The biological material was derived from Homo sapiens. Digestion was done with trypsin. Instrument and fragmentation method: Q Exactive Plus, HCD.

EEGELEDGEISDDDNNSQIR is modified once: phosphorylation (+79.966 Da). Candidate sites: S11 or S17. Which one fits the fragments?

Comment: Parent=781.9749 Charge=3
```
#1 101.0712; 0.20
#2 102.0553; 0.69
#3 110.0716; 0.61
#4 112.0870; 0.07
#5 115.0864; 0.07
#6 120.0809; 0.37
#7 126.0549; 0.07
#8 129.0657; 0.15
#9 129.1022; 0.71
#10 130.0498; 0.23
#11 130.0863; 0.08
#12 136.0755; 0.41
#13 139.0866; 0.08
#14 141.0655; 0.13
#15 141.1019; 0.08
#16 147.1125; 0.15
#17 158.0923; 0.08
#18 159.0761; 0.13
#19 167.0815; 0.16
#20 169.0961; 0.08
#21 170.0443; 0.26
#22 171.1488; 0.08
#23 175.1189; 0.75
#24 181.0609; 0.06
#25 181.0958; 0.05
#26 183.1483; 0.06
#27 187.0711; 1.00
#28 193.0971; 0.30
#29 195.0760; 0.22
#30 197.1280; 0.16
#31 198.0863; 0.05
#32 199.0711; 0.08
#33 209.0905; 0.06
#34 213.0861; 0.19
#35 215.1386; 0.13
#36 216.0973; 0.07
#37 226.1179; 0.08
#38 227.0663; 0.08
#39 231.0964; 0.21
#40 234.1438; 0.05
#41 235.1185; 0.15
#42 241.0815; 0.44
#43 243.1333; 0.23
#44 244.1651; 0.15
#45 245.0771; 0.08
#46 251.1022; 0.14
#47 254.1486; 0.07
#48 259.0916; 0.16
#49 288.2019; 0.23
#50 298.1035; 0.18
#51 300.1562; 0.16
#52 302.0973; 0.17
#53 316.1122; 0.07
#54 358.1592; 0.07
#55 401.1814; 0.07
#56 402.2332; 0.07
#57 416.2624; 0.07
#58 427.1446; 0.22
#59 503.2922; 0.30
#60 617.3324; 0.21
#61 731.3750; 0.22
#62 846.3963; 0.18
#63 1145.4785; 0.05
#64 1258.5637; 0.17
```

The residue carrying it is S11: EEGELEDGEIS[Phospho]DDDNNSQIR. There is a fit between y_4 at 503.2922, y_5 at 617.3324 and y_6 at 731.3750 and S11, and none between y_4 at 503.2922, y_5 at 617.3324 and y_6 at 731.3750 and S17.

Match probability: 0.99
Assigned peaks: 175.12 = y_1 | 102.06 = a_1 | 241.08 = b_2-H2O | 503.29 = y_4 | 288.20 = y_2 | 427.14 = b_4-H2O | 731.38 = y_6 | 231.10 = a_2 | 617.33 = y_5 | 101.07 = immonium Q | 298.10 = b_3-H2O | 846.40 = y_7 | 1258.56 = y_11-H3PO4 | 302.10 = internal-EDG | 259.09 = b_2 | 300.16 = internal-GEL | 158.09 = y_1-NH3 | 416.26 = y_3 | 358.16 = internal-LED | 316.11 = b_3 | 112.09 = immonium R-NH3 | 1145.48 = y_10-H3PO4